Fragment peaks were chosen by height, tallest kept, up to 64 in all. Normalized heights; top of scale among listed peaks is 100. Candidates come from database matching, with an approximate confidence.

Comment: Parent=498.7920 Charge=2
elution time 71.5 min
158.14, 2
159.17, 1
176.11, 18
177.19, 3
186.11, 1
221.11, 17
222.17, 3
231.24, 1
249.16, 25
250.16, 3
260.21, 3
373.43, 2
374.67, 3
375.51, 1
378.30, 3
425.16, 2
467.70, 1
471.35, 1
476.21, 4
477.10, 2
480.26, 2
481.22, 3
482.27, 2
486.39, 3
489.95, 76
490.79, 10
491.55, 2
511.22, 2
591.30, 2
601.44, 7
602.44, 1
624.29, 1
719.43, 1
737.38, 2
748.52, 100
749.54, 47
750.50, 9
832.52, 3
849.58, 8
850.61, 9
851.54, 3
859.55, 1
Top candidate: FTFDLLIK [confident]
Mods: none | Mass error: +0.3 ppm | Explained intensity: 78% | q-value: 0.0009 | From protein: Androgen receptor (AR, P10275) | Position in protein: 877-884 | Species: Homo sapiens | Observed mass: 995.569 Da | Residues the ladder does not order: none
Assigned peaks:
158.14, 2 unassigned
159.17, 1 unassigned
176.11, 18 unassigned
177.19, 3 unassigned
186.11, 1 unassigned
221.11, 17 a2
222.17, 3 unassigned
231.24, 1 unassigned
249.16, 25 b2
250.16, 3 unassigned
260.21, 3 y2
373.43, 2 unassigned
374.67, 3 unassigned
375.51, 1 unassigned
378.30, 3 b3-18
425.16, 2 unassigned
467.70, 1 unassigned
471.35, 1 unassigned
476.21, 4 unassigned
477.10, 2 unassigned
480.26, 2 unassigned
481.22, 3 unassigned
482.27, 2 unassigned
486.39, 3 y4
489.95, 76 p-18(2+)
490.79, 10 unassigned
491.55, 2 unassigned
511.22, 2 b4
591.30, 2 unassigned
601.44, 7 y5
602.44, 1 y5+i
624.29, 1 unassigned
719.43, 1 b6-18
737.38, 2 b6
748.52, 100 y6
749.54, 47 y6+i
750.50, 9 unassigned
832.52, 3 unassigned
849.58, 8 y7
850.61, 9 b7
851.54, 3 b7+i
859.55, 1 unassigned

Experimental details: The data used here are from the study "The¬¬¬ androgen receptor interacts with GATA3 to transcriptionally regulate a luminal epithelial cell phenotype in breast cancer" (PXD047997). Sampled organism(s): Homo sapiens. The sample: material: breast cancer cell line chromatin; extract: chromatin immunoprecipitation (RIME). Proteins were cut into peptides with trypsin. Acquired on LTQ Orbitrap Velos with CID. Expect fragment mass errors of up to 0.5 m/z.